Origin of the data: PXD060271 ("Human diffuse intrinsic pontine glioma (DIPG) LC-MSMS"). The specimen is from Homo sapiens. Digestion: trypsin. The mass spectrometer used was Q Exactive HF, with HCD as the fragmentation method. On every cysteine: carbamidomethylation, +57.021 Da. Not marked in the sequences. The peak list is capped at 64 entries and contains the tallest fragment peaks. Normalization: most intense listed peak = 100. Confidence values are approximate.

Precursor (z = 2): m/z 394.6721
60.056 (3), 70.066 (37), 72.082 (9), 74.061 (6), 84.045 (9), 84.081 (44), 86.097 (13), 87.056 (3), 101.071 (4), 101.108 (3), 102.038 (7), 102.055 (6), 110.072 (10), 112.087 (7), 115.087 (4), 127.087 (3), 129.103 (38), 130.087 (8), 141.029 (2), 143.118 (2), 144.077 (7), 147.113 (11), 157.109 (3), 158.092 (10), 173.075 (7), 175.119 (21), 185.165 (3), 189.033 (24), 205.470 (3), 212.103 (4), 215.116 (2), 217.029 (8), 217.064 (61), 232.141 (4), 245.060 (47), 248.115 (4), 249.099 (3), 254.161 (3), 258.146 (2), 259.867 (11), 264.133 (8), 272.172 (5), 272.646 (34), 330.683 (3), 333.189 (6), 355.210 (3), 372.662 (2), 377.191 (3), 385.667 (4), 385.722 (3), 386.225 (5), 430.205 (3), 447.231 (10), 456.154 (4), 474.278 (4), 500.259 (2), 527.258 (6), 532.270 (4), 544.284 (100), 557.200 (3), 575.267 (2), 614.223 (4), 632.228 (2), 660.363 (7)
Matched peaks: 175.119 = y_1+ +R; 232.141 = y_2+ +G; 333.189 = y_3+ +T; 447.231 = y_4+ +N; 544.284 = y_5+ +P; 272.646 = y_5++; 245.060 = b_2+ +M[Oxidation]D[Dehydrated]; 456.154 = b_4+ +PN; 557.200 = b_5+ +T; 614.223 = b_6+ +G; 157.109 = y_1-H2O+; 158.092 = y_1-NH3+; 215.116 = y_2-NH3+; 430.205 = y_4-NH3+; 527.258 = y_5-NH3+; 264.133 = y_5-NH3++; 217.064 = a_2+; 385.667 = parent-H2O++; 212.103 = int(PN); 70.066 = immonium P; 74.061 = immonium T; 87.056 = immonium N; 112.087 = immonium R-NH3
Suggested sequence: M[Oxidation]D[Dehydrated]PNTGR
Assignment confidence: 0.90
Mods: oxidation on M1 and dehydration on D2 | Elemental formula: C30H49N11O12S | Mass error: +1.7 ppm | Intensity explained: 56% | From protein: Heterogeneous nuclear ribonucleoprotein A/B (HNRNPAB, Q99729) | Organism: Homo sapiens | Observed mass: 787.330 Da